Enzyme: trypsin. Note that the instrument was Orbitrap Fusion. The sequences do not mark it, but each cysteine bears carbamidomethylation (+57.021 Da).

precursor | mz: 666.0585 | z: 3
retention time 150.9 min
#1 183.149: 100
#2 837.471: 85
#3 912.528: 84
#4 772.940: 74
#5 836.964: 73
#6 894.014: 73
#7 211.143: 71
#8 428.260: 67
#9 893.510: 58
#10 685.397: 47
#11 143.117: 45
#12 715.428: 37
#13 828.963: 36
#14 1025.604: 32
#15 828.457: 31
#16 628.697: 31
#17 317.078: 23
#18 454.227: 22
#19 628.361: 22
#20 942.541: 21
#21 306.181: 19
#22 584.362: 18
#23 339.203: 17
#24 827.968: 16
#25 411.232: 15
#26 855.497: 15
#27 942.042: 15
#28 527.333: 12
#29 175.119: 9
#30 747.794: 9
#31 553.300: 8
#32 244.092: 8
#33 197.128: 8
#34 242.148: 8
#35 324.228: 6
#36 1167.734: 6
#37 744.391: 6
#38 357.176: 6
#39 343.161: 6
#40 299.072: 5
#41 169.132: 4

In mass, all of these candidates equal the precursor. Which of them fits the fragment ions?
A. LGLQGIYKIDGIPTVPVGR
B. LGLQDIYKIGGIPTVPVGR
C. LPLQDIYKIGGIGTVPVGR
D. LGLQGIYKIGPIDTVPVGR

C, sequence LPLQDIYKIGGIGTVPVGR.

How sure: 99%
Fragment assignments: a2+ = 183.149 | y16++ M+1 = 837.471 | y10+ = 912.528 | y15++ = 772.940 | y16++ = 836.964 | y17++ M+1 = 894.014 | b2+ = 211.143 | y4+ = 428.260 | y17++ = 893.510 | y7+ = 685.397 | y14++ = 715.428 | y16-NH3++ M+1 = 828.963 | y11+ = 1025.604 | y16-NH3++ = 828.457 | y18+++ M+1 = 628.697 | internal PLQD = 454.227 | y18+++ = 628.361 | y18++ M+1 = 942.541 | y6-NH3++ = 306.181 | internal PLQ = 339.203 | y16-H2O++ = 827.968 | y4-NH3+ = 411.232 | y9+ = 855.497 | y18++ = 942.042 | y5+ = 527.333 | y1+ = 175.119 | internal QD = 244.092 | internal VP = 197.128 | internal LQ = 242.148 | b3+ = 324.228 | internal LQD = 357.176 | internal VP-CO = 169.132